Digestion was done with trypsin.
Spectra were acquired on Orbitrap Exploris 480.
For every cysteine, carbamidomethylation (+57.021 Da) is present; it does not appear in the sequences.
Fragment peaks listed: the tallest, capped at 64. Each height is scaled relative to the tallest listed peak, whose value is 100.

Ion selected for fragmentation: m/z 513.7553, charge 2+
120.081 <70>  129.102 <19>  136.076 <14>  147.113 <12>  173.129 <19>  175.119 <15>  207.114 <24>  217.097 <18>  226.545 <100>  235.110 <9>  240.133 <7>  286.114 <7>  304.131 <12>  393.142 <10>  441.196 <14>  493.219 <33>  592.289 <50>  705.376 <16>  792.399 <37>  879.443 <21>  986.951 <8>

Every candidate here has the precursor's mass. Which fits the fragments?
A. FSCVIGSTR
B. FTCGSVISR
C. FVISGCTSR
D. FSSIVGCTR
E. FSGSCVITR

D
A count of matched b and y ions gives 4 for A, 2 for B, 2 for C, 7 for D and 4 for E.

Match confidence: near certain
Peak annotations:
mz,ion
175.119,y1
493.219,y4
592.289,y5
705.376,y6
792.399,y7
879.443,y8
235.110,b2
217.097,b2-H2O
304.131,b3-H2O
207.114,a2
120.081,imm. F